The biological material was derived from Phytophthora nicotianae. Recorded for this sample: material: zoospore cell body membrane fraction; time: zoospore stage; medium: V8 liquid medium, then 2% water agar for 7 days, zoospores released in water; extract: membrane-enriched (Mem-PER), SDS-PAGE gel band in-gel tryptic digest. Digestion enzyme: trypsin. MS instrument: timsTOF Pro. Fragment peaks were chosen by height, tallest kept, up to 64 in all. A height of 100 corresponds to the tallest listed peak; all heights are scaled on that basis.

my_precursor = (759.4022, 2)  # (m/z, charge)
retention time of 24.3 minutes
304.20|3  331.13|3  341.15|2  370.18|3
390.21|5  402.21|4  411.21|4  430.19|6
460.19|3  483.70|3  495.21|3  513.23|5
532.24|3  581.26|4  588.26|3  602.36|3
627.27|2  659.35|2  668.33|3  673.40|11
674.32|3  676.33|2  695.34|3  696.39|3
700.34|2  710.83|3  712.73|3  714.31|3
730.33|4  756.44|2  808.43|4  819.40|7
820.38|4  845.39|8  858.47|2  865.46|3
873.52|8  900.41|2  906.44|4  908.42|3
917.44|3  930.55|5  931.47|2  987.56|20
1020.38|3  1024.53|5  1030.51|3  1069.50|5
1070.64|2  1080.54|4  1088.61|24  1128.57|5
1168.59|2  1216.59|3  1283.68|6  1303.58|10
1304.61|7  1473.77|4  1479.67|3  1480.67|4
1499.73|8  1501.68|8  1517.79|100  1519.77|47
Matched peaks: y4 (390.21), y6 +IV (602.36), y7 +A (673.40), y9 +SI (873.52), y10 +G (930.55), y11 +G (987.56), y12 +T (1088.61), b4 (331.13), b5 +V (430.19), b7 +TG (588.26), b10 +GSI (845.39), b13 +AIV (1128.57), b6-18 (513.23), b8-18 (627.27), b9-18 (714.31), p (1517.79)
Potential peptides:
1) AGSDVTGGSIAIVSGAR (confident, 99%)
Modified residues: none
Chemical formula: C62H108N20O24
Matched intensity: 49%
Cleavages seen: 8 of 16
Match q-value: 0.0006
Precursor neutral mass: 1516.790 Da
Stretches of unproven order: A1-D4, S9-I10, I12-V13, S14-R17